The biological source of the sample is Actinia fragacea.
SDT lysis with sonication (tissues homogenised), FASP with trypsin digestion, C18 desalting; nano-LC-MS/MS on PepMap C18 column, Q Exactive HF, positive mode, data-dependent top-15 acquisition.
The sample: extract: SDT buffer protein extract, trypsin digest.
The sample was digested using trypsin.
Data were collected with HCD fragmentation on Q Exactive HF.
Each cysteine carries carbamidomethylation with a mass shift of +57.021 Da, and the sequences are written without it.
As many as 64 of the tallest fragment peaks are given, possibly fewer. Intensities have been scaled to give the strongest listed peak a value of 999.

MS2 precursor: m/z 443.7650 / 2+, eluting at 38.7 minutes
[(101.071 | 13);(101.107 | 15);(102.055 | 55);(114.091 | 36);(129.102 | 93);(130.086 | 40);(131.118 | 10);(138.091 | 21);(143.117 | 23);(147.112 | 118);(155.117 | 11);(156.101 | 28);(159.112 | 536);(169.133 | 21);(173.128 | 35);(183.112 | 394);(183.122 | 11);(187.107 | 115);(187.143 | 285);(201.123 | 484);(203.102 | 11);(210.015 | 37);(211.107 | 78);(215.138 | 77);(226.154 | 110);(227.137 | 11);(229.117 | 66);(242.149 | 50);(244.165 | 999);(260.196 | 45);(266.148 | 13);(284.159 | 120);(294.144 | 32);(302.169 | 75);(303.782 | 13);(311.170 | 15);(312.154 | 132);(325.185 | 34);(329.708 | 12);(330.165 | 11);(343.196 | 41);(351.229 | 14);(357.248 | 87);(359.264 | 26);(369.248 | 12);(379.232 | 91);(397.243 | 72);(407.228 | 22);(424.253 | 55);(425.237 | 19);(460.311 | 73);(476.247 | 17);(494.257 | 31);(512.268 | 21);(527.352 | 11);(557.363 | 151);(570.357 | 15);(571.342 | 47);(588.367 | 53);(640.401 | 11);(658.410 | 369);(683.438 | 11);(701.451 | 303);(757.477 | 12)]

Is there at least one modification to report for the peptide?
No, none to report.

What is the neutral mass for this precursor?
Take the m/z, subtract 1.00728, multiply what remains by 2, and you get 885.515 Da.

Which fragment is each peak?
{"y1 +K": 147.112, "y2 +P": 244.165, "y3 +L": 357.248, "y5 +IS": 557.363, "y6 +T": 658.410, "y6^2": 329.708, "y7 +V": 757.477, "b2 +EV": 229.117, "b3 +T": 330.165, "y1-H2O": 129.102, "y1-NH3": 130.086, "y2-H2O": 226.154, "y2-NH3": 227.137, "y6-H2O": 640.401, "b2-H2O": 211.107, "b3-H2O": 312.154, "b4-H2O": 425.237, "b5-H2O": 512.268, "a1": 102.055, "a2": 201.123, "a3": 302.169, "TI-CO internal": 187.143, "TI internal": 215.138, "immonium K": 101.107}

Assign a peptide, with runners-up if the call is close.
EVTISLPK
Chance of being right: 0.98

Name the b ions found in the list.
b2 and b3.

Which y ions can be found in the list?
y1, y2, y3, y5, y6 and y7.